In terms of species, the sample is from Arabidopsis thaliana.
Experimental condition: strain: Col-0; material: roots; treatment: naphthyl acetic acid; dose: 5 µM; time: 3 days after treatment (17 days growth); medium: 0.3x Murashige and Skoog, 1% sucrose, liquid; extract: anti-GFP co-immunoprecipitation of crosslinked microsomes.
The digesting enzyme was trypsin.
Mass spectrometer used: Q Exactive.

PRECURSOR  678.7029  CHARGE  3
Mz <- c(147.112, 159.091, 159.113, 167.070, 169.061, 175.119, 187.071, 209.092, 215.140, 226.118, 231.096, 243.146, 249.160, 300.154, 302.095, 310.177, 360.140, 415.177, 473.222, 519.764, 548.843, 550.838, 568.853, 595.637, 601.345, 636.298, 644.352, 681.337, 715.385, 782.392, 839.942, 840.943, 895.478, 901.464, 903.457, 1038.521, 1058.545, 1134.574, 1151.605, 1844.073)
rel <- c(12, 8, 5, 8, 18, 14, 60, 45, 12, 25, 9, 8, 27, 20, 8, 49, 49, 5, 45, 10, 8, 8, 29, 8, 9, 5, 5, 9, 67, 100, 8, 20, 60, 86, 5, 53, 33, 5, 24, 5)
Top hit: NKLDEGLLLHWNGIQQR, near certain
Chemical formula: C90H144N28O26
Calculated mass: 2033.0807 Da
Matched intensity: 34%
Bonds covered: 8 of 16
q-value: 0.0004
Observed mass: 2033.087 Da
Residues whose order the peaks leave open: N1-K2, D4-L8, G13-Q16
Assignments:
- immonium W, 159.09
- y1, 175.12
- b2-NH3, 226.12
- b2, 243.15
- internal EGL, 300.15
- y8++, 519.76
- y5, 601.35
- y6, 715.39
- y14++, 839.94
- y7, 901.46
- y8, 1038.52
- y9-NH3, 1134.57
- y9, 1151.61